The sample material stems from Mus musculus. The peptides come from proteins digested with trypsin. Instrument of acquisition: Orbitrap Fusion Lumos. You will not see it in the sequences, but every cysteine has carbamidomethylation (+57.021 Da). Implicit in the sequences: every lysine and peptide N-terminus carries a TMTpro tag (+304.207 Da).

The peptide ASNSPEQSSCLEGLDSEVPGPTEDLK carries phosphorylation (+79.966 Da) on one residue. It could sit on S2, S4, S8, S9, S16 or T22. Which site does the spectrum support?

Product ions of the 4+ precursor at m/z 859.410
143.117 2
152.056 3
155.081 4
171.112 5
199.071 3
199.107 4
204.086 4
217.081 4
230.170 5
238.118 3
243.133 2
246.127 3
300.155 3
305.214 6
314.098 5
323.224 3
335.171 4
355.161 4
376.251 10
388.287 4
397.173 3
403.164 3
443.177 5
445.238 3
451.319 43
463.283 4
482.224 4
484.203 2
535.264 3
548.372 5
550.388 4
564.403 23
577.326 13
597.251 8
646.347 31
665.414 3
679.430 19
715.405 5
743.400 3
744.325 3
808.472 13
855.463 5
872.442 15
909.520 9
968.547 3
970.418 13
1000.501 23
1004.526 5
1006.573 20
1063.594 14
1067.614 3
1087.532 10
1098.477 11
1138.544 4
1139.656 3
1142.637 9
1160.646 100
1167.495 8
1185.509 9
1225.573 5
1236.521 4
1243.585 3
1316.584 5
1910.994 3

The peptide is ASNS(ph)PEQSSCLEGLDSEVPGPTEDLK; the site is S4. Ion(s) b2 at 463.283 and b3 at 577.326: match for S4, no match for S2. Evidence: b4 at 744.325, b6 at 970.418 and b7 at 1098.477. Fits S4. Does not fit S8. Looking at b6 at 970.418, b7 at 1098.477 and b8 at 1185.509, the match is with S4, not with S9.

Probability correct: 0.99
Interpreted peaks: 143.12 -> int. GL-CO; 155.08 -> int. PG; 171.11 -> int. GL; 199.07 -> int. SE-H2O; 199.11 -> int. PT; 217.08 -> int. SE; 243.13 -> int. LE; 300.16 -> int. LEG; 305.21 -> tag ion; 355.16 -> int. PEQ; 376.25 -> b1; 403.16 -> int. CLE; 443.18 -> int. PTED; 451.32 -> y1; 463.28 -> b2; 482.22 -> int. PGPTE; 564.40 -> y2; 577.33 -> b3; 597.25 -> int. PGPTED; 646.35 -> b4-H3PO4; 679.43 -> y3; 743.40 -> b5-H3PO4; 744.33 -> b4; 808.47 -> y4; 872.44 -> b6-H3PO4; 909.52 -> y5; 970.42 -> b6; 1000.50 -> b7-H3PO4; 1006.57 -> y6; 1063.59 -> y7; 1087.53 -> b8-H3PO4; 1098.48 -> b7; 1142.64 -> y8-H2O; 1160.65 -> y8; 1167.50 -> b8-H2O; 1185.51 -> b8